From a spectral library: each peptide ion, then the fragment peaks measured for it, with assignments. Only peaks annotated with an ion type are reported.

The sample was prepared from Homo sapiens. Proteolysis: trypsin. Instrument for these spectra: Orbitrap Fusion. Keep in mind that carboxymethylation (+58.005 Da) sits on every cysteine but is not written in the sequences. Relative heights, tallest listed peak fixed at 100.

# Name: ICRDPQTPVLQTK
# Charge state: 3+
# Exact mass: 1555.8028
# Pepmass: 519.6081
# ProductMz;rel_int;ion
129.103;21;y1-H2O
130.087;5;y1-NH3
147.113;12;y1
169.134;14;PV-CO internal
197.129;12;PV internal
226.120;7;PQ internal
247.112;5;a2
248.162;13;y2
273.623;7;b4^2
343.219;38;y6^2
358.212;5;y3-H2O
359.197;9;y3-NH3
376.222;9;y3
386.180;9;b6^2
427.700;7;b7-H2O^2
433.157;10;CRD internal
436.707;6;b7^2
438.275;9;PVLQ internal
489.308;33;y4
546.240;35;b4
588.378;19;y5
643.293;9;b5
685.432;100;y6
722.373;10;y12^2
771.354;29;b6
786.481;16;y7
844.408;8;a7
854.395;8;b7-H2O
872.404;10;b7
$$$$
Confidence in the match: confident, 99%

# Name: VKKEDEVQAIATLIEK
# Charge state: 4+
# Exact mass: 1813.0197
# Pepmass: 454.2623
# ProductMz;rel_int;ion
129.102;100;y1-H2O
130.086;22;y1-NH3
147.113;33;y1
258.146;37;y2-H2O
268.166;40;IAT-H2O internal
276.156;32;y2
286.178;15;IAT internal
389.243;41;y3
414.733;18;b7^2
478.760;29;b8^2
502.325;23;y4
505.769;33;b9-NH3^2
514.275;29;b9^2
603.377;25;y5
656.401;26;y6-H2O
674.413;91;y6
729.379;21;b6
$$$$
Confidence in the match: confident, 99%

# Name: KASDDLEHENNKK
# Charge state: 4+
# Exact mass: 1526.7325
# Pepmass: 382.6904
# ProductMz;rel_int;ion
110.071;42;imm(H)
129.102;100;y1-H2O
130.087;30;y1-NH3
147.113;32;y1
183.113;10;b2-NH3
275.208;9;y2
287.173;7;b3
318.095;7;SDD internal
376.693;4;y6-NH3^2
378.143;5;EHE-H2O internal
385.171;10;b4-NH3
385.207;12;y6^2
396.152;4;EHE internal
402.201;13;b4
440.720;13;y7-H2O^2
449.727;5;y7^2
499.218;8;b5-H2O
500.203;16;b5-NH3
503.297;6;y4
506.271;7;y8^2
517.230;20;b5
614.325;6;y5-H2O
615.313;7;y5-NH3
632.341;17;y5
769.400;12;y6
$$$$
Confidence in the match: confident, 99%

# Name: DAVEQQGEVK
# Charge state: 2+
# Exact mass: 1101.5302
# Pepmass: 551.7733
# ProductMz;rel_int;ion
129.103;31;y1-H2O
130.086;11;y1-NH3
147.113;36;y1
159.077;42;a2
187.072;72;b2
201.124;12;VE-CO internal
229.119;15;VE internal
246.182;19;y2
257.125;4;QQ internal
258.146;62;a3
286.141;22;b3
297.124;3;QGE-H2O internal
315.131;5;QGE internal
397.172;4;b4-H2O
432.248;25;y4
443.194;5;EQQG internal
542.774;4;precursor-H2O^2
543.280;15;y5-NH3
560.308;20;y5
670.356;10;y6-H2O
671.342;27;y6-NH3
688.369;33;y6
799.404;21;y7-H2O
817.412;100;y7
916.480;27;y8
$$$$
Confidence in the match: confident, 99%

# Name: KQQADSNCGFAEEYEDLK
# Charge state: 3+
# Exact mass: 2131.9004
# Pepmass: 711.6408
# ProductMz;rel_int;ion
120.081;100;b2-H2O^2
129.102;52;y1-H2O
130.087;14;y1-NH3
136.076;37;imm(Y)
147.113;26;y1
201.089;20;AE internal
260.198;38;y2
375.228;26;y3
504.272;13;y4
667.339;30;y5
796.380;50;y6
907.407;19;y7-H2O
925.421;72;y7
973.372;20;b9-NH3
990.400;56;b9
996.460;74;y8
1200.544;21;y10
$$$$
Confidence in the match: confident, 99%